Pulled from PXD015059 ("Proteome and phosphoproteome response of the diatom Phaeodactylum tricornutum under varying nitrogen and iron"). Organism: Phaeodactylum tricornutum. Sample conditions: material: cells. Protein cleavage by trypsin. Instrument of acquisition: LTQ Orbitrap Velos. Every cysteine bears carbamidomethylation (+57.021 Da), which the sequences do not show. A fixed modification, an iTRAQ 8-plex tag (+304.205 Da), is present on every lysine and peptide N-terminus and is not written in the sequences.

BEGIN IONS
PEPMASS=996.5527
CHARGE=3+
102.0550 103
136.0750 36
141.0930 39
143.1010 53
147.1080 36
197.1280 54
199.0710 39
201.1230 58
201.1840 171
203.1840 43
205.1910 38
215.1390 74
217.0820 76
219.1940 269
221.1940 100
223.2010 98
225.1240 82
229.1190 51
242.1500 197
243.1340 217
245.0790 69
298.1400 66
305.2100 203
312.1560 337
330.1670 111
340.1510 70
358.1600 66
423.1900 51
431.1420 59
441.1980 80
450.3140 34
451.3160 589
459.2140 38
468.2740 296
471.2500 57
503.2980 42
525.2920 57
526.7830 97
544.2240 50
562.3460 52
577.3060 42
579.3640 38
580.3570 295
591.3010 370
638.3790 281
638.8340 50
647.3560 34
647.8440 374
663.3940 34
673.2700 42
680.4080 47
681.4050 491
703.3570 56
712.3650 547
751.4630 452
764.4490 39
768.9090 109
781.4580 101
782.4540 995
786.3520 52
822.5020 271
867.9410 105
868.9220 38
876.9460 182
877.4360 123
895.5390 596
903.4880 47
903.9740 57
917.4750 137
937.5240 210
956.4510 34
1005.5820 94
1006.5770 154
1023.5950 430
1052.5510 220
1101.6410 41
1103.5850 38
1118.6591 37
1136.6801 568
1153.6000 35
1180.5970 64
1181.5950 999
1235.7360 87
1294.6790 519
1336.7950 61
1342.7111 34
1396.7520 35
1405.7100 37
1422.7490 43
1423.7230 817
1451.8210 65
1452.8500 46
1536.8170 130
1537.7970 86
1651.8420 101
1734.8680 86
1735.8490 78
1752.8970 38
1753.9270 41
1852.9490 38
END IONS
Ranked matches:
  YGLLADDELELDTVLQLTTQ[Deamidated]K, 0.99
Modifications: deamidation on Q20
Chemical formula: C119[13C]14H219N29[15N]2O45
Theoretical neutral mass: 2986.6212 Da
Error: +5.0 ppm
Intensity explained: 71%
Bonds covered: 20 of 20
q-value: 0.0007
Source protein: Small ribosomal subunit protein uS4 N-terminal domain-containing protein (PTTT1_LOCUS29513, A0A8J9X856)
Protein's organism: Phaeodactylum tricornutum
Neutral mass: 2986.636 Da
Residues whose order the peaks leave open: none
Ion assignments:
imm E 102.0550
imm Y 136.0750
int(LT-H2O) 197.1280
int(DT-H2O) 199.0710
int(TV) 201.1230
int(LT) 215.1390
int(DT) 217.0820
int(EL-H2O) 225.1240
int(LD) 229.1190
int(LQ) 242.1500
int(EL) 243.1340
cleaved tag 305.2100
int(LDT-H2O) 312.1560
int(LDT) 330.1670
int(DEL-H2O) 340.1510
int(DEL) 358.1600
int(ADDE) 431.1420
y1 451.3160
b1 468.2740
y6-H2O++ 503.2980
b2 525.2920
y2-H2O 562.3460
y2 580.3570
b3 638.3790
y3-H2O 663.3940
y3 681.4050
b4 751.4630
y4-H2O 764.4490
y4 782.4540
b5 822.5020
y5 895.5390
b6 937.5240
y6-H2O 1005.5820
y6-NH3 1006.5770
y6 1023.5950
b7 1052.5510
y7-H2O 1118.6591
y7 1136.6801
a8 1153.6000
b8 1181.5950
y8 1235.7360
b9 1294.6790
y9 1336.7950
b10-H2O 1405.7100
b10 1423.7230
y10 1451.8210
b11 1536.8170
b12 1651.8420
b13-H2O 1734.8680